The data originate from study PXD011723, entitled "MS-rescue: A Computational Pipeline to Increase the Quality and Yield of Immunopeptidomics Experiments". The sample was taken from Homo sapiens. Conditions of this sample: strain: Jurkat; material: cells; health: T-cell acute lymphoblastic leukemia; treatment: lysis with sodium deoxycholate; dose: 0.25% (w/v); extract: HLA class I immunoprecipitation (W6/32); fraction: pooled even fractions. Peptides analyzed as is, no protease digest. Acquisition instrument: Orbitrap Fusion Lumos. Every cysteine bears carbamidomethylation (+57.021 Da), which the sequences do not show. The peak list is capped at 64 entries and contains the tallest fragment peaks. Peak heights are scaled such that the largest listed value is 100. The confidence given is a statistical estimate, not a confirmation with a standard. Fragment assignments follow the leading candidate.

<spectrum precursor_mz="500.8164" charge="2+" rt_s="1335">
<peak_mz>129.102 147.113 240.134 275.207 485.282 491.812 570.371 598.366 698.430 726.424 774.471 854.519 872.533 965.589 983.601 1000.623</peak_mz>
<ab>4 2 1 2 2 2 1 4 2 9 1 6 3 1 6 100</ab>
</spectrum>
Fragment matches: y1 +K at 147.113, y2 +K at 275.207, y7 at 872.533, b4 at 485.282, b5 +L at 598.366, b6 +Q at 726.424, b7 +K at 854.519, y1-H2O at 129.102, a5 at 570.371, a6 at 698.430, p-H2O²⁺ at 491.812, p at 1000.623
Top candidate: KRAELQKK
ID confidence: low
Other candidates: RLSGALQKK [very low]